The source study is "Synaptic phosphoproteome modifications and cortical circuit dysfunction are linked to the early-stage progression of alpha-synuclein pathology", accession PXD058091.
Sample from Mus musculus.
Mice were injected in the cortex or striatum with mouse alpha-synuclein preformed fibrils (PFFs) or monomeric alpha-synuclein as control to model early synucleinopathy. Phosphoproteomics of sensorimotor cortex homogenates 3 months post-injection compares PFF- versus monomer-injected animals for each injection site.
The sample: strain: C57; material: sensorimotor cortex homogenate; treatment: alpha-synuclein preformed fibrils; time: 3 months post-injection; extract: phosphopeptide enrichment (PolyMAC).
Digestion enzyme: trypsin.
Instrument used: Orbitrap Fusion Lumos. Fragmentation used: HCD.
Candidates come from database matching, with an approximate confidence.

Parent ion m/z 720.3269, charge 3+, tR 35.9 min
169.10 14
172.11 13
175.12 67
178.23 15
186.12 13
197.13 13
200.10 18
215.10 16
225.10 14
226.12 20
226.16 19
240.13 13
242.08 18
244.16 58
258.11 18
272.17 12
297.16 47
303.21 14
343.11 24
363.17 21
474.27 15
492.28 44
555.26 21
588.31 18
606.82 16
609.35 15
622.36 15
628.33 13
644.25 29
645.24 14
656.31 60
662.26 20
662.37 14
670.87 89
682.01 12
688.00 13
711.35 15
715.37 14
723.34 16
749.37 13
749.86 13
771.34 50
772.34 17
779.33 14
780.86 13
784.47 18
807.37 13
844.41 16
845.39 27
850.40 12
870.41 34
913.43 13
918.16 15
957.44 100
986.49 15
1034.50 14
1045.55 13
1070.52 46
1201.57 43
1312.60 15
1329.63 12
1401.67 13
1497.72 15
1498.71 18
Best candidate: QAC(cam)SSQPAQMLSVDTGHADR (confidence 99%)
Monoisotopic mass: 2157.9532 Da
Precursor error: +2.6 ppm
Intensity explained: 48%
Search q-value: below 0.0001
Protein match: Tau-tubulin kinase 1 (Ttbk1, Q6PCN3)
Measured neutral mass: 2157.959 Da
Identified fragments: y9 = 957.44; y1 = 175.12; y6 = 656.31; y7 = 771.34; internal-QPA = 297.16; y10 = 1070.52; y11 = 1201.57; y8 = 870.41; b6-H2O = 644.25; b3-NH3 = 343.11; y5 = 555.26; b6 = 662.26; internal-QP = 226.12; b2 = 200.10; y14 isotope = 1498.71; internal-VD = 215.10; y12-NH3 = 1312.60; y14 = 1497.72; internal-PA = 169.10; b6-NH3 = 645.24; y14 2+ = 749.37; a2 = 172.11; y12 = 1329.63